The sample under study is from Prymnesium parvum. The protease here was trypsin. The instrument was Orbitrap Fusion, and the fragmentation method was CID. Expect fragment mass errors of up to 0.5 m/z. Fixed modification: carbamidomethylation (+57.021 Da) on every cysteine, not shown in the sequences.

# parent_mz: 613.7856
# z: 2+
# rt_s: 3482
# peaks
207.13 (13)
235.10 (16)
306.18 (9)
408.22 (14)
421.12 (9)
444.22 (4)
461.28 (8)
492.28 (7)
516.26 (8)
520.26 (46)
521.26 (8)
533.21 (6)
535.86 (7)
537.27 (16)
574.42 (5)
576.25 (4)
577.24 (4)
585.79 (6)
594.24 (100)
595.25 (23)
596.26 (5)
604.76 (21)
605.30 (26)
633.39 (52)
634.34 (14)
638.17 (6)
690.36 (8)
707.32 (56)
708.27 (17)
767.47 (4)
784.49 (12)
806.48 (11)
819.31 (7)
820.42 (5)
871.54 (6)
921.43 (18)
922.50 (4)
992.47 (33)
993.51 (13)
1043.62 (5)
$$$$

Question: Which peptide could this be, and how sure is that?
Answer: AYADVLGECTK (near certain, 99%)

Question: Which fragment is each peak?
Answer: 207.13 a2, 235.10 b2, 306.18 b3, 408.22 y3, 421.12 b4, 461.28 y8 2+, 492.28 a5, 520.26 b5, 521.26 b5 13C, 537.27 y4, 576.25 y5-H2O, 577.24 y5-NH3, 594.24 y5, 595.25 y5 13C, 604.76 precursor-H2O 2+, 633.39 b6, 634.34 b6 13C, 690.36 b7, 707.32 y6, 708.27 y6 13C, 806.48 y7, 819.31 b8, 820.42 b8 13C, 921.43 y8, 922.50 y8 13C, 992.47 y9, 993.51 y9 13C

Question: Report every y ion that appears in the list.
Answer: y3, y4, y5, y6, y7, y8 and y9.

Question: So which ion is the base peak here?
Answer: At m/z 594.24: y5, corresponding to the last 5 residues (GECTK), charge 1+.